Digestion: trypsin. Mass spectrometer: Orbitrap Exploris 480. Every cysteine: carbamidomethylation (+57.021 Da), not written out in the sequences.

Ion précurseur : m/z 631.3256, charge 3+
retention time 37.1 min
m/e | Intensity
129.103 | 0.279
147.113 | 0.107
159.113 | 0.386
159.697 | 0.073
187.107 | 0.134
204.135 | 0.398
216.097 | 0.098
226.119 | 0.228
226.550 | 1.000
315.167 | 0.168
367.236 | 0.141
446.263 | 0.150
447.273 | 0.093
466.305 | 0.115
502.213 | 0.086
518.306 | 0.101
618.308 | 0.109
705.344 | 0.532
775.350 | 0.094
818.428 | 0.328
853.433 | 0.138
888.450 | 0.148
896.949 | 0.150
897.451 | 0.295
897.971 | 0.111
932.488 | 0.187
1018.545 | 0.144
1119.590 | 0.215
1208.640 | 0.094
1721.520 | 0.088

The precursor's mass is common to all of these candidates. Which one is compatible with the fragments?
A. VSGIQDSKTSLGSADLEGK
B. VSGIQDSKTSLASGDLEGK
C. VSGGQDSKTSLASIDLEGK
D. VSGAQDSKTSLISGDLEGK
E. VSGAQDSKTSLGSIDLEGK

(D)
Matched b and y ions per candidate: 6 for A, 8 for B, 6 for C, 12 for D and 10 for E.

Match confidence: secure, 99%
Fragment assignments: 129.103 y1-H2O, 147.113 y1, 159.113 a2, 187.107 b2, 204.135 y2, 216.097 int(SGA), 226.119 b3-H2O, 315.167 b4, 446.263 y4, 618.308 y6, 705.344 y7, 818.428 y8, 853.433 y17^2+, 896.949 y18^2+, 897.451 y18^2+ isotope, 1018.545 y10, 1119.590 y11